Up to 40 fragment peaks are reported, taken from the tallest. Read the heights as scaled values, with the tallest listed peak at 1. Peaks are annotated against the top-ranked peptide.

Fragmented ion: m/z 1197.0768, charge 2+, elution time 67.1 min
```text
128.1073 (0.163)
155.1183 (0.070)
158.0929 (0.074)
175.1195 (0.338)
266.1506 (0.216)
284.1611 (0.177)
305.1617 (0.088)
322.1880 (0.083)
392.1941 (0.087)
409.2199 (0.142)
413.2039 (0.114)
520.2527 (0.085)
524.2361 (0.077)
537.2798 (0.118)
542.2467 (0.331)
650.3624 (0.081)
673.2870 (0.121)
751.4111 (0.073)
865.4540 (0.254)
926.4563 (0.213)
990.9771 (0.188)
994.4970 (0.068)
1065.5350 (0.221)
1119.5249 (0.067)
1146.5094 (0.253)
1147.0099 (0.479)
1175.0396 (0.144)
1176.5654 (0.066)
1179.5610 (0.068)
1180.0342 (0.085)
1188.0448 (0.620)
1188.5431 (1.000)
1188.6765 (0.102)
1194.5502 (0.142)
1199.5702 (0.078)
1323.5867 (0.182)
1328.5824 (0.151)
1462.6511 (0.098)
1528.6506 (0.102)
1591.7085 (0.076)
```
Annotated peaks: [(175.12, "y(1)"), (322.19, "y(2)"), (409.22, "y(3)"), (537.28, "y(4)"), (650.36, "y(5)"), (751.41, "y(6)"), (865.45, "y(7)"), (994.50, "y(8)"), (1065.54, "y(9)"), (926.46, "y(15)^2"), (990.98, "y(16)^2"), (1119.52, "y(18)^2"), (284.16, "b(2)"), (413.20, "b(3)"), (542.25, "b(4)"), (673.29, "b(5)"), (1199.57, "b(9)"), (158.09, "y(1)-17"), (305.16, "y(2)-17"), (392.19, "y(3)-17"), (520.25, "y(4)-17"), (1176.57, "y(10)-18"), (266.15, "b(2)-18"), (524.24, "b(4)-18"), (128.11, "a(1)")]
Putative IDs:
1) [Acetyl]-LQEEMLQREEAENTLQSFR (99%)
Modified residues: acetylation on the N-terminus; Calculated monoisotopic mass: 2392.1329 Da; Explained intensity: 50%; Taxon: Homo sapiens; Measured neutral mass: 2392.139 Da

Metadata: The sample analysed here came from Homo sapiens. Conditions of this sample: clinical group: histologically normal; time: adult; material: retina; extract: SDS-PAGE gel protein fractionation; method: gel fractionation, LTQ Orbitrap Elite; fraction: 15. The digest was prepared with trypsin. The method of fragmentation was HCD.